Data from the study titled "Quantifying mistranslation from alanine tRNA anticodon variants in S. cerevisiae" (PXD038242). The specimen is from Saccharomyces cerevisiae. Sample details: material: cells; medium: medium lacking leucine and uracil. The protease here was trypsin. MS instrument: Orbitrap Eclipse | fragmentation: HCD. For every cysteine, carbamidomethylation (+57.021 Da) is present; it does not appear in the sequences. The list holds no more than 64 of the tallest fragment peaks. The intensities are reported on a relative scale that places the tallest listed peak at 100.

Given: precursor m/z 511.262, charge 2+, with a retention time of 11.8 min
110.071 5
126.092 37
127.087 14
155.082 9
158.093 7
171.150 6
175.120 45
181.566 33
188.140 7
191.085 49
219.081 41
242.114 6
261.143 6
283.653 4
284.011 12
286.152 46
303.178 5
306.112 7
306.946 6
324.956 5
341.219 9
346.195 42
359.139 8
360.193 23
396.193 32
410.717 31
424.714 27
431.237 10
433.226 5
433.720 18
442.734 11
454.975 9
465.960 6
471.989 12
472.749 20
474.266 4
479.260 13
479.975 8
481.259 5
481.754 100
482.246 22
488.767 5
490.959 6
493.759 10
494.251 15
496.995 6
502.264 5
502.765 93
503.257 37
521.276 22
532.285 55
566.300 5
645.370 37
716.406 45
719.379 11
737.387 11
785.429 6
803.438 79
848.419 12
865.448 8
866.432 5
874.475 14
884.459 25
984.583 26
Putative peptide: M[+15.9949]ASAITQQR, 0.99
Chemical formula: C40H72N14O15S; Calculated mass: 1020.5022 Da; Matched intensity: 37%; Bond coverage: 8 of 8; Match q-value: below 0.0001; Organism: Saccharomyces cerevisiae; Observed mass: 1020.509 Da
Ions assigned: [(155.08, "b2-CH4SO"), (158.09, "y1-NH3"), (175.12, "y1"), (191.09, "a2"), (219.08, "b2"), (242.11, "b3-CH4SO"), (286.15, "y2-NH3"), (303.18, "y2"), (306.11, "b3"), (359.14, "b4-H2O"), (431.24, "y3"), (479.26, "precursor-CH4SO++"), (532.29, "y4"), (645.37, "y5"), (716.41, "y6"), (785.43, "y7-H2O"), (803.44, "y7"), (874.48, "y8")]